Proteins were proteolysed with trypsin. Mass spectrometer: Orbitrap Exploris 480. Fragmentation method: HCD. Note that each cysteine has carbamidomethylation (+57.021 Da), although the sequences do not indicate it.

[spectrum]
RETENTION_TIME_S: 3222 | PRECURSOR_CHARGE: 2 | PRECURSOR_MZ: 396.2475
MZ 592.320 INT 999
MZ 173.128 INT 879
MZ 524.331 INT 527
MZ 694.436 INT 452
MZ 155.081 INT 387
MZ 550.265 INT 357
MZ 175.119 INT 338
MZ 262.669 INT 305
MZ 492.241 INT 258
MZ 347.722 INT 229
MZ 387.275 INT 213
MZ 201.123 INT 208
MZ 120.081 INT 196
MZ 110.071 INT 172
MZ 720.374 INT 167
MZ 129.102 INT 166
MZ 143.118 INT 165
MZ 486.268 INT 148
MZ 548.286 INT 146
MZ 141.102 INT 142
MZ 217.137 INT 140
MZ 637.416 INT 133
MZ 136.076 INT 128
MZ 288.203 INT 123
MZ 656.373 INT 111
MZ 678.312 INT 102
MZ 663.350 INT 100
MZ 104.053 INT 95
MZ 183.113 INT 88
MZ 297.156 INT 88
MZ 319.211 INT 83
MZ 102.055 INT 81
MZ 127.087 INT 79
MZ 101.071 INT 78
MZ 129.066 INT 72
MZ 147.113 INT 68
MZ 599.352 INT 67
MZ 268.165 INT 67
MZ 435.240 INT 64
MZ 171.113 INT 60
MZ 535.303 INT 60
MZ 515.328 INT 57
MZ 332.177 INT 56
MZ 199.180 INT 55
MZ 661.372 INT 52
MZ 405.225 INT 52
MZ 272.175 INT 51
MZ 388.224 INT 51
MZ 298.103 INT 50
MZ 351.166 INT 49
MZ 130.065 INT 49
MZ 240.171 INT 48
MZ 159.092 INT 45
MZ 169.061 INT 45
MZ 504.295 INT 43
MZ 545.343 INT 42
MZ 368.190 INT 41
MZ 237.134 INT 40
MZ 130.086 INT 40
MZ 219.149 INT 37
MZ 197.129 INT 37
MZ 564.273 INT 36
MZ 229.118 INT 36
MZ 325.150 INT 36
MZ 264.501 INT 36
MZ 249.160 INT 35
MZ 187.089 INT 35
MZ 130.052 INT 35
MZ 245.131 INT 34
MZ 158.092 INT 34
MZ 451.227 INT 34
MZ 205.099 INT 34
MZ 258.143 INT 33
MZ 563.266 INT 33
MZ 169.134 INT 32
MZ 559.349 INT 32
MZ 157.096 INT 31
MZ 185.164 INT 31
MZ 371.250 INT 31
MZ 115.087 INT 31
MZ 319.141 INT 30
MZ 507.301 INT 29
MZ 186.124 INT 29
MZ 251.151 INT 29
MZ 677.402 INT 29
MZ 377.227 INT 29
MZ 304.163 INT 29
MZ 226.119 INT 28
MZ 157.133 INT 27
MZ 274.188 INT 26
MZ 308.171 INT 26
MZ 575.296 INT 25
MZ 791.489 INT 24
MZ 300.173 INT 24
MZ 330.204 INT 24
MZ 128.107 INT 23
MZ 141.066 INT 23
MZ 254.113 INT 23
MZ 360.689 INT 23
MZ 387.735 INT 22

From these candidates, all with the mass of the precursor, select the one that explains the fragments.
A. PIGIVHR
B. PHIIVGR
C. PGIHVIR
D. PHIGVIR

Result: C, PGIHVIR.

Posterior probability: 0.99
Peaks accounted for: 110.071 [H immonium], 127.087 [a2], 155.081 [b2], 158.092 [y1-NH3], 175.119 [y1], 240.171 [a3], 262.669 [y4++], 268.165 [b3], 288.203 [y2], 308.171 [internal-GIH], 319.211 [y5++], 347.722 [y6++], 377.227 [a4], 387.275 [y3], 387.735 [precursor-NH3++], 405.225 [b4], 504.295 [b5], 507.301 [y4-NH3], 524.331 [y4], 637.416 [y5], 694.436 [y6], 791.489 [precursor]